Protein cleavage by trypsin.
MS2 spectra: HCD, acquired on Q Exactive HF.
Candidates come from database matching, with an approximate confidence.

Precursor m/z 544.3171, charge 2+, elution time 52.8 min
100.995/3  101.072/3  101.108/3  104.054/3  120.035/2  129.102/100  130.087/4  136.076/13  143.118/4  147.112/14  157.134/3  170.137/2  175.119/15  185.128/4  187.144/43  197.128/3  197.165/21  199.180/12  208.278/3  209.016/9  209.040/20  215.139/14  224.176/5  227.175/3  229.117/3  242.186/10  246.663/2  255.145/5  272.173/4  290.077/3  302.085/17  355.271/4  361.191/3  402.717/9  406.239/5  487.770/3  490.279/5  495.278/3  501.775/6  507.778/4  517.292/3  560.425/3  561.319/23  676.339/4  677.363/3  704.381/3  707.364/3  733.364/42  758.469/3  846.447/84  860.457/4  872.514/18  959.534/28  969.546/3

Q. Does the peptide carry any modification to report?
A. The answer is no.

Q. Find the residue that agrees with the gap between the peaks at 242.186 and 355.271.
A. Spacing 113.085 -> leucine or isoleucine (L/I), residue mass 113.084.

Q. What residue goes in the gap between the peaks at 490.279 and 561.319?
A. Observed 71.040, residue mass 71.037, matched to alanine (A).

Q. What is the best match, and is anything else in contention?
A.
* KIIGDAFAPR (confident)

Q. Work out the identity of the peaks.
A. 101.11 (a1+), 175.12 (y1+), 224.18 (b2-H2O+), 242.19 (b2+), 255.15 (y2-NH3+), 272.17 (y2+), 355.27 (b3+), 490.28 (y4+), 561.32 (y5+), 676.34 (y6+), 733.36 (y7+), 846.45 (y8+), 959.53 (y9+)

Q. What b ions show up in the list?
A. b2 and b3.

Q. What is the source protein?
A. Oligopeptide transport ATP-binding protein AmiE (BSQ49_05405, A0A3S6QXI9, Liquorilactobacillus hordei), residues 284 to 293.